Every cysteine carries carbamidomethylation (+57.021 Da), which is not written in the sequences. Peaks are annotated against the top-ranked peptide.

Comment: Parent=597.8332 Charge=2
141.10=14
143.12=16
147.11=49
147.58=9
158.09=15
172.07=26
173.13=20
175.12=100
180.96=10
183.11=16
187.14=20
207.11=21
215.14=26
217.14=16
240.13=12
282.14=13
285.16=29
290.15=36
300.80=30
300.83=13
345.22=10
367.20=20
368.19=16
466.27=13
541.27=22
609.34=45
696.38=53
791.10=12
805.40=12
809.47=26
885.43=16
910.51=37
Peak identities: 175.12: y1+, 609.34: y5+, 696.38: y6+, 809.47: y7+, 910.51: y8+, 172.07: b2+, 285.16: b3+, 158.09: y1-NH3+, 368.19: b4-H2O+, 187.14: int LT-CO, 215.14: int LT
Top hit: NGLTLSPVTHR - 0.99
PTMs: none
Calculated mass: 1193.6517 Da
Backbone bonds with an ion: 6 of 10
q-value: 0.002
Protein: Cytochrome P450 2J4 (CYP2J4, Q9QXF7)
Position in protein: 484-494
Measured neutral mass: 1193.652 Da
Residues whose order the peaks leave open: N1-G2, P7-H10

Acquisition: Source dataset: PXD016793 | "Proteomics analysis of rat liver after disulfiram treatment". In terms of species, the sample is from Rattus norvegicus. The study asks how long-term dietary disulfiram changes the liver proteome in relation to its anti-obesity effects. Male Sprague-Dawley rats were fed standard diet alone or supplemented with a low or high dose of disulfiram for 12 weeks (8 per group). Livers were analysed by label-free proteomics. Conditions of this sample: strain: Sprague-Dawley; material: liver; treatment: none (standard diet alone); dose: 0 mg/kg body weight; medium: standard diet; time: 12 weeks. enzyme=trypsin. Acquisition: HCD on Q Exactive.